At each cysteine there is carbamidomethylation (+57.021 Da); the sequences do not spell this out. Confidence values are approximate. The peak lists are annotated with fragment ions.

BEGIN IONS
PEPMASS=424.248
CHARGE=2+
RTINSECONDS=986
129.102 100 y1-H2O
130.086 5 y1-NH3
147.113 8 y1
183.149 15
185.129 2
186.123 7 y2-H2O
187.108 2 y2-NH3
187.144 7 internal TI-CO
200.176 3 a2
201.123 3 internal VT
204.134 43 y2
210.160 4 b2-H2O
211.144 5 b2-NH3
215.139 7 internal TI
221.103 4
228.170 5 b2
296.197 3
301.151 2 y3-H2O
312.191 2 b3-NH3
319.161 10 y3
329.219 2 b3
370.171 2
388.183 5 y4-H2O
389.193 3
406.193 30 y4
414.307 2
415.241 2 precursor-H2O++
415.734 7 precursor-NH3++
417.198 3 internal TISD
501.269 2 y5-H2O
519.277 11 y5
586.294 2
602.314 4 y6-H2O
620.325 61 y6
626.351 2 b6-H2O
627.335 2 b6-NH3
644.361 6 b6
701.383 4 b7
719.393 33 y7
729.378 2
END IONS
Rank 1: KVTISDGK
Confidence: 0.99
Explained intensity: 92%; Backbone bonds with an ion: 7 of 7; Observed mass: 846.481 Da; Peptide ends: one end was not made by the enzyme

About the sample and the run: Digestion protease: trypsin. The peptide ions were fragmented by HCD; the mass spectrometer was Orbitrap Exploris 480.